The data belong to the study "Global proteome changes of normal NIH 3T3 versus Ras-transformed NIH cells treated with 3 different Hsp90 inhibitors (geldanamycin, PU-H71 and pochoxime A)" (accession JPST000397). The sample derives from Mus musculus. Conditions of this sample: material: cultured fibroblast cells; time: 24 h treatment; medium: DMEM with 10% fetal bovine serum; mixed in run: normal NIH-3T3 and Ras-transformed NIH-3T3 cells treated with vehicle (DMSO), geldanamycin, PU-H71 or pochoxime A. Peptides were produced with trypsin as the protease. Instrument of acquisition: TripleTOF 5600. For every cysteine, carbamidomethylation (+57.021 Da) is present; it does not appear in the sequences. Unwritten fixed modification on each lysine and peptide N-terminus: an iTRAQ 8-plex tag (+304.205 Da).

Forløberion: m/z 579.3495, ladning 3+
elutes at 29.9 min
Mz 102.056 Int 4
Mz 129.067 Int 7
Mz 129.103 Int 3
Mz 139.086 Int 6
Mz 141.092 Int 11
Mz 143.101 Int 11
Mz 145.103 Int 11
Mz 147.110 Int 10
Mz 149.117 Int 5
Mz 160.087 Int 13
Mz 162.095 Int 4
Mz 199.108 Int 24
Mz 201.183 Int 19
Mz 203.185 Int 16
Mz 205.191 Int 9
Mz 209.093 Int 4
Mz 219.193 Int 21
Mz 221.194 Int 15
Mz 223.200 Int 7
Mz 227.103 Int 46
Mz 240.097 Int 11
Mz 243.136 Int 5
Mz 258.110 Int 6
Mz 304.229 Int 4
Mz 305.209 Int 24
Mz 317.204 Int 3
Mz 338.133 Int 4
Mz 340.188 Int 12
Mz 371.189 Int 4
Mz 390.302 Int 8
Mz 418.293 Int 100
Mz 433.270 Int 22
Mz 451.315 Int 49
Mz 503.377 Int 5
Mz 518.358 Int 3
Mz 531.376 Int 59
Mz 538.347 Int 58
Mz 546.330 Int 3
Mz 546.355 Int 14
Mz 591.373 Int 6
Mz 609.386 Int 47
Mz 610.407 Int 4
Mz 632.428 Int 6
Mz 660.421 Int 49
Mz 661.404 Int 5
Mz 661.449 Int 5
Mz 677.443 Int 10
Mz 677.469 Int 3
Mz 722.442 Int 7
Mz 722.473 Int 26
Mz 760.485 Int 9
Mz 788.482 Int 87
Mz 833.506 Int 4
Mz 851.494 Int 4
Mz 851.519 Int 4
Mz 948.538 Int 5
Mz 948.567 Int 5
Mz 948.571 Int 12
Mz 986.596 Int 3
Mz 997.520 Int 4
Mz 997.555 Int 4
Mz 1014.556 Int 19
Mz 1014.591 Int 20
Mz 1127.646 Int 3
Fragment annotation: 102.056 = Imm-E, 199.108 = int PE-CO, 209.093 = int PE-H2O, 227.103 = int PE, 240.097 = int EQ-H2O, 258.110 = int EQ, 340.188 = int PEL, 371.189 = int IEQ, 390.302 = a1, 418.293 = b1, 451.315 = y1, 503.377 = a2, 531.376 = b2, 538.347 = y2, 591.373 = y3-H2O, 609.386 = y3, 632.428 = a3, 660.421 = b3, 722.473 = y4, 760.485 = a4, 788.482 = b4, 833.506 = y5-H2O, 851.519 = y5, 948.567 = y6, 997.555 = b6-NH3, 1014.591 = b6, 1127.646 = b7
Best hit: LIEQPELASK (99%)
Mods: only the fixed ones | Molecular formula: C64[13C]14H134N18[15N]2O23 | Theoretical neutral mass: 1735.0341 Da | Bond coverage: 9 of 9 | From protein: Dihydrofolate reductase (Dhfr, P00375) | Taxon: Mus musculus